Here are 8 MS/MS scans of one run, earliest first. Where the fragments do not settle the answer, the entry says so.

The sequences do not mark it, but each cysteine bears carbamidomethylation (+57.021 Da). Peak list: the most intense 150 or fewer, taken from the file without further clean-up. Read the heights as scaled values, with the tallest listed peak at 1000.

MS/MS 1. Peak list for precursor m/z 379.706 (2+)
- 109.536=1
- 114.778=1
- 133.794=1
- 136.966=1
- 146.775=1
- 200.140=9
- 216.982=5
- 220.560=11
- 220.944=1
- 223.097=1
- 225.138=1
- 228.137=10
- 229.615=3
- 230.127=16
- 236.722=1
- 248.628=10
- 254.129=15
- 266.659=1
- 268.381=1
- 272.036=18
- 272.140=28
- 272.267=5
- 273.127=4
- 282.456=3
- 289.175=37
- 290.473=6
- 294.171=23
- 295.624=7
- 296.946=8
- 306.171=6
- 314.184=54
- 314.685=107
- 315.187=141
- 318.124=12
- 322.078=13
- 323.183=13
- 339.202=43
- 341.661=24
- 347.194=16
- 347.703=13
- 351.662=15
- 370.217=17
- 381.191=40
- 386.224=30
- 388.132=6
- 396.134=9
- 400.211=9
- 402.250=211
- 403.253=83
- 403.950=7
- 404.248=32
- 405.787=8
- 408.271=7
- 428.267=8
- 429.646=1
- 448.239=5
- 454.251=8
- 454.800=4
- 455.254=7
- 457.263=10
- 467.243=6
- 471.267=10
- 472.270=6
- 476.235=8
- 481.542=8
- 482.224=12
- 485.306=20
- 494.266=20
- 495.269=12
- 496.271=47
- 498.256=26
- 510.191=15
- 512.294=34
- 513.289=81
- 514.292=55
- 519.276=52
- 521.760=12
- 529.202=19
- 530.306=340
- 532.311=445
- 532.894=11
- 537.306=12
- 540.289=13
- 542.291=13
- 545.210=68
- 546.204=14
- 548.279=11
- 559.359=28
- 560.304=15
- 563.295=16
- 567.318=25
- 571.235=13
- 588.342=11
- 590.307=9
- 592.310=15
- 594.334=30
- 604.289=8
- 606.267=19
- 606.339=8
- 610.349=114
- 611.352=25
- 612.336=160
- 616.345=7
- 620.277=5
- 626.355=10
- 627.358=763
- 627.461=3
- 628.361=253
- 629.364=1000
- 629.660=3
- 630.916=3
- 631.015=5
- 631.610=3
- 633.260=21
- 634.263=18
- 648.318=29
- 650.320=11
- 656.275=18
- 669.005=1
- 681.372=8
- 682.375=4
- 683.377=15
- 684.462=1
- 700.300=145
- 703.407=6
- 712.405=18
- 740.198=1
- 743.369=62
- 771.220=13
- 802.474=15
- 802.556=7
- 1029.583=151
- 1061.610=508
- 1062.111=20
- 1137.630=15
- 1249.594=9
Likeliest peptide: no peptide assigned

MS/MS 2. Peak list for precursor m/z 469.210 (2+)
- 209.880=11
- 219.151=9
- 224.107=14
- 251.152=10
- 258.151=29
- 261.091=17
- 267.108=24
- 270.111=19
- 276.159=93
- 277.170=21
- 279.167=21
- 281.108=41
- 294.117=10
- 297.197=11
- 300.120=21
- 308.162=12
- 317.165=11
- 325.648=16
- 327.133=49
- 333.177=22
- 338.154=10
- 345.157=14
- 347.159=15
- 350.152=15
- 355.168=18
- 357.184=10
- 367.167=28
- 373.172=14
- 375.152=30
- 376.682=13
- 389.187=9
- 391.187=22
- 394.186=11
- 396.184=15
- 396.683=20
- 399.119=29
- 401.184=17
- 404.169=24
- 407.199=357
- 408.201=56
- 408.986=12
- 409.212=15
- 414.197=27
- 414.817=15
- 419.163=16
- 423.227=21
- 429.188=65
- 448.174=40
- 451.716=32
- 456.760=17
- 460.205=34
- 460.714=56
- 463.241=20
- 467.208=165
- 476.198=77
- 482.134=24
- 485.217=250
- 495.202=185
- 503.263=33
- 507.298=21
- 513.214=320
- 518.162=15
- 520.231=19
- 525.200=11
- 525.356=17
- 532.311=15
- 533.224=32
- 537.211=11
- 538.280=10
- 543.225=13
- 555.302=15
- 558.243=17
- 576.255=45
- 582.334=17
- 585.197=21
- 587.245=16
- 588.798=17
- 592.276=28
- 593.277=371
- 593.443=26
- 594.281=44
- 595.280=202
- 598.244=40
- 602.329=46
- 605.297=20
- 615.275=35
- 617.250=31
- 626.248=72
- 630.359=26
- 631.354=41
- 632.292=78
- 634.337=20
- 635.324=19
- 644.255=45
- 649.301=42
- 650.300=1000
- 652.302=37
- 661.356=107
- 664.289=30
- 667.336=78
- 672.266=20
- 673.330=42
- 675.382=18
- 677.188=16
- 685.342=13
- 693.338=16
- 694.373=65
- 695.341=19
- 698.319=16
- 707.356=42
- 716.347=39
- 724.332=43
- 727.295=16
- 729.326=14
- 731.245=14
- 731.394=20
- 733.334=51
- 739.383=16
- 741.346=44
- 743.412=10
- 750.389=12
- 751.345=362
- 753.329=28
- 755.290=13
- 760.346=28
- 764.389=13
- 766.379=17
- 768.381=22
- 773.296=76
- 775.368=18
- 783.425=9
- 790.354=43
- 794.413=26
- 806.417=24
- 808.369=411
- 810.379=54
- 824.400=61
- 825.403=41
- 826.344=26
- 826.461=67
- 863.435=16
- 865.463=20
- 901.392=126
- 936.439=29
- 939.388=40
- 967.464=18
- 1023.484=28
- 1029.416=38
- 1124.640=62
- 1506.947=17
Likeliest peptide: EGTGWMEK
Est. probability: 0.99
Formula: C40H60N10O14S
Share of listed intensity explained: 48%
Fragment matches:
276.159 → y2
407.199 → y3
593.277 → y4
650.300 → y5
325.648 → y5(2+)
751.345 → y6
808.369 → y7
258.151 → y2-18
389.187 → y3-18
576.255 → y4-17
632.292 → y5-18
733.334 → y6-18
367.167 → y6-18(2+)
790.354 → y7-18
270.111 → b3-18
327.133 → b4-18
513.214 → b5-18
644.255 → b6-18
773.296 → b7-18
460.205 → parent-18(2+)
261.091 → int. ME
345.157 → int. TGW
375.152 → int. GWM
476.198 → int. TGWM
408.201 → y3+i
594.281 → y4+i

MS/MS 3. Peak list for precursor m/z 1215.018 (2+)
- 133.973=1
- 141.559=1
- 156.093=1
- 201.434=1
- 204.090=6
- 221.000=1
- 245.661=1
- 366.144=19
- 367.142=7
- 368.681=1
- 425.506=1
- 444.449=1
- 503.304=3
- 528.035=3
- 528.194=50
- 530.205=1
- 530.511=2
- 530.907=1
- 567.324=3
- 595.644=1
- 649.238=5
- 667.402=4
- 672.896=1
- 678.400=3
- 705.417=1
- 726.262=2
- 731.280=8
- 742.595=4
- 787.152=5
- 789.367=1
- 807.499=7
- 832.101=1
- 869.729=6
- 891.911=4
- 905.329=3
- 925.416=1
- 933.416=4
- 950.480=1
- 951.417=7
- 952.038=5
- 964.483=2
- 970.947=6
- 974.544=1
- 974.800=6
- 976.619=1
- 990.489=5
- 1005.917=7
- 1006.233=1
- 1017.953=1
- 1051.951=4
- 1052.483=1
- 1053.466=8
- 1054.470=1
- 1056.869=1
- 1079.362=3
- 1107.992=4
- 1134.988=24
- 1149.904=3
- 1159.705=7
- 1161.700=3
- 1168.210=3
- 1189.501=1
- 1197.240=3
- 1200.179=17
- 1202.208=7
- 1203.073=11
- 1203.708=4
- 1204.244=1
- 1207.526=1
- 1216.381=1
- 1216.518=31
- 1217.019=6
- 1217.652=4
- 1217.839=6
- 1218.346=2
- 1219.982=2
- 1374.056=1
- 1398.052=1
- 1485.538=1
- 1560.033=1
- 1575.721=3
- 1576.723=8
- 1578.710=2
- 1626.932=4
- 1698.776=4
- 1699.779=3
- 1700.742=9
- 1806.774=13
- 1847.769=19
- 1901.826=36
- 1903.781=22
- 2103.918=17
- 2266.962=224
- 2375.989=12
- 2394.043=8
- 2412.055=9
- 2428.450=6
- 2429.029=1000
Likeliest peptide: no reliable match

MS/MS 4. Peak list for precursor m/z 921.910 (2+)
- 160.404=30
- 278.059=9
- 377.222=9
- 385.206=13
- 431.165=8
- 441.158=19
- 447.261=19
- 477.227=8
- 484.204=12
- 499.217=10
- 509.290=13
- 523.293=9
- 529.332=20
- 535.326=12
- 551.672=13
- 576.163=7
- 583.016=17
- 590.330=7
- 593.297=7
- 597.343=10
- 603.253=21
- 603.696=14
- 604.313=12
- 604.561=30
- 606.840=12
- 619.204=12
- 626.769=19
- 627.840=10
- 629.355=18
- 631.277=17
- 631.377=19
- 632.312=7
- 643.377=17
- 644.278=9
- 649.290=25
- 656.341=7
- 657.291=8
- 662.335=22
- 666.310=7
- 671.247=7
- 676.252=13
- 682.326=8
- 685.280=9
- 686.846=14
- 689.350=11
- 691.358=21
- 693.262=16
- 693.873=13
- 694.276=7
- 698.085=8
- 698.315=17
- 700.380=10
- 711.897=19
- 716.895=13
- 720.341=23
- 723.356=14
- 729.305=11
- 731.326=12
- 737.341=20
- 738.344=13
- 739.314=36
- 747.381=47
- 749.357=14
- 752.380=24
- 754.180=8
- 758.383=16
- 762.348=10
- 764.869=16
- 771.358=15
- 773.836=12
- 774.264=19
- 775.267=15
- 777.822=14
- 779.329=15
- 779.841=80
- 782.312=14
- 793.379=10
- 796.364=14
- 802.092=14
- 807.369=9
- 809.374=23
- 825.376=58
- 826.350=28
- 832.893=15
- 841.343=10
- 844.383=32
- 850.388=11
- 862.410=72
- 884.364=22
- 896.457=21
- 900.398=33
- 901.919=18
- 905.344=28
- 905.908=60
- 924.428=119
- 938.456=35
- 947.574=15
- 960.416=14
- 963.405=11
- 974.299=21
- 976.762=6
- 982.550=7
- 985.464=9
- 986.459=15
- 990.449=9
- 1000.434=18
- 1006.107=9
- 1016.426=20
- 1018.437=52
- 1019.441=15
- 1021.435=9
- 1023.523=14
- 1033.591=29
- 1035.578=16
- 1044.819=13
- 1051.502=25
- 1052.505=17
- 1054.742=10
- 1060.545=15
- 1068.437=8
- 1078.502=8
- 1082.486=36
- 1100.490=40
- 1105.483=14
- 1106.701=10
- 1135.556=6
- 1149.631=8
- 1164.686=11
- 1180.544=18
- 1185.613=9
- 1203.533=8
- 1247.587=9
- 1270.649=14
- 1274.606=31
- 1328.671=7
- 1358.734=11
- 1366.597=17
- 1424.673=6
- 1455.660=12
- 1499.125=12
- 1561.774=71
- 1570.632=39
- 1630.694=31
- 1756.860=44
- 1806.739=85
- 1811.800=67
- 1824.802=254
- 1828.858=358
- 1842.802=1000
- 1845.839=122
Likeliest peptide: no confident match

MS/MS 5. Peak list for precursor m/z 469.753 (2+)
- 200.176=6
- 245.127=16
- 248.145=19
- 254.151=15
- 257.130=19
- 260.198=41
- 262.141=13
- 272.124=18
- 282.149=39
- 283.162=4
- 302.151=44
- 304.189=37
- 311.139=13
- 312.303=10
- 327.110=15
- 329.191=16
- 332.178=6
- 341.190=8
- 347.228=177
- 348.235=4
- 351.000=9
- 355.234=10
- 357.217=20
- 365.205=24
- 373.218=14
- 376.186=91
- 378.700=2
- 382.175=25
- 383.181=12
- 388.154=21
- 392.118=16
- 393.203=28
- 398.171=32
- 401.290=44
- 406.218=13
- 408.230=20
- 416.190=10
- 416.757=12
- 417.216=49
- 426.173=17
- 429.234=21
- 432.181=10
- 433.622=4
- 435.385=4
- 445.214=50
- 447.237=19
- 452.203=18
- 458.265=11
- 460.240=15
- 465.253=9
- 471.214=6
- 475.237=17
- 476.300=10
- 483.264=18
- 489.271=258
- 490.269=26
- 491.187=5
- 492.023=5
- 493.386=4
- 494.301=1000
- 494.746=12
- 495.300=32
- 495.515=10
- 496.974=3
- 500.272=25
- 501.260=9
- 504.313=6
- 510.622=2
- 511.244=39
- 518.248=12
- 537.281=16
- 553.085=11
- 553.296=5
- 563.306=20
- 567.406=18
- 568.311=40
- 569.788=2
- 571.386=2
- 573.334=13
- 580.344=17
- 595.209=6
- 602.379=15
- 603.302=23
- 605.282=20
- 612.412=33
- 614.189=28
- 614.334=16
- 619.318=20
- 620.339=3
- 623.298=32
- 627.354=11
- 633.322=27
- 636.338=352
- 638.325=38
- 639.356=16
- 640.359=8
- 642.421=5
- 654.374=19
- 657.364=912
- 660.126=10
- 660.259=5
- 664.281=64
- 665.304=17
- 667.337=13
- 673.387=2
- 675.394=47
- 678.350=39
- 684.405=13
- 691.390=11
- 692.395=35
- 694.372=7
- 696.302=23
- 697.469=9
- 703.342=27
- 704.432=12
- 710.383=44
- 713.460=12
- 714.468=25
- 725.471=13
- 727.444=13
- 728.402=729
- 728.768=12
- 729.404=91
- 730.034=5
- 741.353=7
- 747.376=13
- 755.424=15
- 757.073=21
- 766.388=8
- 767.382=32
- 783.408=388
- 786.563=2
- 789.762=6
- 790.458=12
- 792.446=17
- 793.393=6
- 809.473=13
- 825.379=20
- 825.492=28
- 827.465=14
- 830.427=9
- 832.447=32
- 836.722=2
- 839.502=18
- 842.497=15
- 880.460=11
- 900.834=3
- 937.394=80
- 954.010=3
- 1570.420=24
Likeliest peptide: unassigned

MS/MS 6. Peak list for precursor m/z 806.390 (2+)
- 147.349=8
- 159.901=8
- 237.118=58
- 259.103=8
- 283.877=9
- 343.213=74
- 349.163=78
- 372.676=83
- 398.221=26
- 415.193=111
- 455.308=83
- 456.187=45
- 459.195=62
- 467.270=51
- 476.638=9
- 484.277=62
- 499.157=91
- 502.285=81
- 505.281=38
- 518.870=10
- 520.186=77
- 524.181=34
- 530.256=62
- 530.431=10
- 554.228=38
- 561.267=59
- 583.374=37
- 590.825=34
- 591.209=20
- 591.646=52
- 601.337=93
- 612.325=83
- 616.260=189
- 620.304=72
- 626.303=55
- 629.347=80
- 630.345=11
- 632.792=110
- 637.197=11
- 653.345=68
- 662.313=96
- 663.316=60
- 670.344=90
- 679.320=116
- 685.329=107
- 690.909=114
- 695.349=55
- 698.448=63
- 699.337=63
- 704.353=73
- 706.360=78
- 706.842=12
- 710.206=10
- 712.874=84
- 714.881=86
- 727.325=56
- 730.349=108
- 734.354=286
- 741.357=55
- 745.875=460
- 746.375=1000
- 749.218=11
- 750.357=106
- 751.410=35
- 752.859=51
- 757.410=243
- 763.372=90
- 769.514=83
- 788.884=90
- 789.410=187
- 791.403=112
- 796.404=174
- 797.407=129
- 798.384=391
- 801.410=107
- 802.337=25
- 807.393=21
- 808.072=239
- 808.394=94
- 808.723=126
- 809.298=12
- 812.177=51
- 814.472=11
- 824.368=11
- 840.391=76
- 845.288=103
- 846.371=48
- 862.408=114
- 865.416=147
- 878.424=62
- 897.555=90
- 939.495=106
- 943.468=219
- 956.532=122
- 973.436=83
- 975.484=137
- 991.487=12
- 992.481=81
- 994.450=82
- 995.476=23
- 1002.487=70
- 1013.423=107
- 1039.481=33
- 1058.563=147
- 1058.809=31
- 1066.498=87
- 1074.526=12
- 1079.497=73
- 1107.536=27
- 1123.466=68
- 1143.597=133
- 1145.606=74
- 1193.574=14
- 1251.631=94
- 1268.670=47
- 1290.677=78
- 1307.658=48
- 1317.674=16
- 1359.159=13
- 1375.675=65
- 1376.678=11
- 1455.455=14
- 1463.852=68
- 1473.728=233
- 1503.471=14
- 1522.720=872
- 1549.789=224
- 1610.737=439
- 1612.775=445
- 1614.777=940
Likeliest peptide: unassigned

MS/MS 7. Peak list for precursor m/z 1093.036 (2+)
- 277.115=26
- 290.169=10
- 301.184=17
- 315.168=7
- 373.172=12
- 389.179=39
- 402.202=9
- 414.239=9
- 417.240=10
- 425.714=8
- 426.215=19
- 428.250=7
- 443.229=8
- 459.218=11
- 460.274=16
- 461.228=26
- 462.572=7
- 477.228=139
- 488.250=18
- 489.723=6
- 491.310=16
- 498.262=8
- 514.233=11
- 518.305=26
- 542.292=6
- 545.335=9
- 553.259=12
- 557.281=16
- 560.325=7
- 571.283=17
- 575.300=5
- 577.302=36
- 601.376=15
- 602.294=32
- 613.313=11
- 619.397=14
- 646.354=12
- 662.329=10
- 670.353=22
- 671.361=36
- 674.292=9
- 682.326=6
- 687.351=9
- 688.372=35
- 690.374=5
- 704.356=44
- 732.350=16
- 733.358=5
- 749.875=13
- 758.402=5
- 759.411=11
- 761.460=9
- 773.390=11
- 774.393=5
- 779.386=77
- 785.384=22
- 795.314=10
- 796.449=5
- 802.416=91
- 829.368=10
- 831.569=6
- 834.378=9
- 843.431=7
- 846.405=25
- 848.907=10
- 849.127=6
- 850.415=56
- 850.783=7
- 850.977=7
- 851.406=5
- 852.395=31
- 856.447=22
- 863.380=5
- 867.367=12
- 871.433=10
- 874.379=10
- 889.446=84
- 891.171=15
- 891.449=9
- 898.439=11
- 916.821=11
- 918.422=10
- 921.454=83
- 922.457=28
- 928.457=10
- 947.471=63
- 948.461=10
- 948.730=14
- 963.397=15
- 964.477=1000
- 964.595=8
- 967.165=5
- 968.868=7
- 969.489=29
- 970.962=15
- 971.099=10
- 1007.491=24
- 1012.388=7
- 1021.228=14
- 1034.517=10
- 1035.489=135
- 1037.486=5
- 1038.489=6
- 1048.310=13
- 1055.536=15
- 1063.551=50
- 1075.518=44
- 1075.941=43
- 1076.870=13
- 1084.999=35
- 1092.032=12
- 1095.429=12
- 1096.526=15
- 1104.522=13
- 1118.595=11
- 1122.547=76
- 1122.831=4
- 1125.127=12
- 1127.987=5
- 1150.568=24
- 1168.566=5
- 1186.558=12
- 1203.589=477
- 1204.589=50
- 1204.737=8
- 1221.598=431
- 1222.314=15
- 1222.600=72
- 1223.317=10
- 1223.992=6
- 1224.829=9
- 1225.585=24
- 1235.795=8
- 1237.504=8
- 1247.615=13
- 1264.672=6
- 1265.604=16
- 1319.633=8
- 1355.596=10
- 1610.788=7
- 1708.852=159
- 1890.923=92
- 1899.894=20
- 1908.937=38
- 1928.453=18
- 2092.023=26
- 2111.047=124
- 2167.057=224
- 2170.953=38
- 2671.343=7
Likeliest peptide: unassigned

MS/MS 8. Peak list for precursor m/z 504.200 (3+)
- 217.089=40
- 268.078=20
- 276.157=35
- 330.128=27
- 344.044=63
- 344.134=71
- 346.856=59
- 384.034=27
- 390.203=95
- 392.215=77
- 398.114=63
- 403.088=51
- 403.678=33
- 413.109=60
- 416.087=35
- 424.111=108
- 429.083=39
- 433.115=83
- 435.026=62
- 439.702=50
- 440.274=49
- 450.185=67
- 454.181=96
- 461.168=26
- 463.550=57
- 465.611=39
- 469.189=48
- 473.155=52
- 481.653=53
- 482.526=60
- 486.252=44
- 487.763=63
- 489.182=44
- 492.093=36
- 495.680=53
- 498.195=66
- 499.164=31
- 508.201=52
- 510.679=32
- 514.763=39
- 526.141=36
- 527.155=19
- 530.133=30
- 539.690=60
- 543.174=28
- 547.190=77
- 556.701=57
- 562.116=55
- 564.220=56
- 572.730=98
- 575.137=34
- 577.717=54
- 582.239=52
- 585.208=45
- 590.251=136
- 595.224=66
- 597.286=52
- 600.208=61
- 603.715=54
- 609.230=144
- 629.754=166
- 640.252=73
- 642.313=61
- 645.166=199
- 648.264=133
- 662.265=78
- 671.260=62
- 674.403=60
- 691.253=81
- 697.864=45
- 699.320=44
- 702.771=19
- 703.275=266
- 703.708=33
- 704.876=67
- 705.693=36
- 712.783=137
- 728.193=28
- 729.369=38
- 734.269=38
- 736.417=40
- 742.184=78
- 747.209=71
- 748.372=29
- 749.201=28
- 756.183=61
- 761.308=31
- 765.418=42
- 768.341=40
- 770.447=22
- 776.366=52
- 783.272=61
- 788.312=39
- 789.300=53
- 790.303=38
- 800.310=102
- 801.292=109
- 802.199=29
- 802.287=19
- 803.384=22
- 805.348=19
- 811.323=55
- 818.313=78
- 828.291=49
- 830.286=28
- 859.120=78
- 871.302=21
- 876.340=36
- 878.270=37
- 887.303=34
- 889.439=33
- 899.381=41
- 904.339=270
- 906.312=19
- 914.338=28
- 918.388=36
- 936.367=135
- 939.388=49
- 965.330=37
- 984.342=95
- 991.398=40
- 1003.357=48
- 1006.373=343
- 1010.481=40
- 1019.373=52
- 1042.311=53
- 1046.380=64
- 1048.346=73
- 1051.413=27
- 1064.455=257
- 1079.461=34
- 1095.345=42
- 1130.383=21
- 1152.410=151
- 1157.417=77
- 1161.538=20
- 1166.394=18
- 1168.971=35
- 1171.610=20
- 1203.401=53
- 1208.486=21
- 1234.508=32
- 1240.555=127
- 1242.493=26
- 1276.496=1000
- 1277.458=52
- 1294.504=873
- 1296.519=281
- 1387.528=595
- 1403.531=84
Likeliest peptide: no confident match

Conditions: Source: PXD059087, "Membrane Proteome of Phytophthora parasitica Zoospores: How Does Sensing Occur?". In terms of species, the sample is from Phytophthora nicotianae. The study asks which membrane proteins of Phytophthora parasitica zoospores could mediate environmental sensing, and whether they are polarized between flagella and cell body. Flagella and cell bodies were separated by vortexing, enriched for membrane proteins, gel-fractionated into bands and analysed by label-free LC-MS/MS in four biological replicates per fraction. The sample: material: zoospore flagella membrane fraction; time: zoospore stage; medium: V8 liquid medium, then 2% water agar for 7 days, zoospores released in water; extract: membrane-enriched (Mem-PER), SDS-PAGE gel band in-gel tryptic digest. Proteins were cut into peptides with trypsin. The mass spectrometer used for acquisition was timsTOF Pro.